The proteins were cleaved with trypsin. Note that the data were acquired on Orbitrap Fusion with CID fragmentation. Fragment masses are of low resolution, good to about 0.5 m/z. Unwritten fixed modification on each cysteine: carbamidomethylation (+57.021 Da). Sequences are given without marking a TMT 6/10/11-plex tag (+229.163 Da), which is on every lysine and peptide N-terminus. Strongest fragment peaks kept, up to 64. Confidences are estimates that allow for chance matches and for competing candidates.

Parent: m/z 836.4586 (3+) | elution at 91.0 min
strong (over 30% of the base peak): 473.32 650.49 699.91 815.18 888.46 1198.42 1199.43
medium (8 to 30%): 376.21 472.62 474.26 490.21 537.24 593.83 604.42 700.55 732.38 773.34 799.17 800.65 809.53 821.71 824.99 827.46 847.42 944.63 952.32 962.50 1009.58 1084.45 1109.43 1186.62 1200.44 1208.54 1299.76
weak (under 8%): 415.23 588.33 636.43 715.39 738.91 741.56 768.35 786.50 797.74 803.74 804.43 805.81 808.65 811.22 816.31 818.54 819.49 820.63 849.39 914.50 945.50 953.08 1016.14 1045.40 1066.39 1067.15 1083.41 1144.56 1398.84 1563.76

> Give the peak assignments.
mz,ion
376.21,y1
490.21,y2
537.24,b5++
593.83,b6++
604.42,y3
650.49,b7++
699.91,b8++
700.55,b2
715.39,y4-NH3
732.38,y4
773.34,b9++ or y11-H2O++
847.42,y5
888.46,b11++
944.63,b4
962.50,y6
1009.58,b13++
1066.39,b14++
1109.43,y7
1186.62,b6
1208.54,y8
1299.76,b7
1398.84,b8
1563.76,y11

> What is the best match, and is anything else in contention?
KLEDEILVM(+15.99)DDQNNK (almost certain)

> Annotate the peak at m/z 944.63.
The ion observed at m/z 944.63 is b4. It represents the first 4 residues (KLED), charge 1+.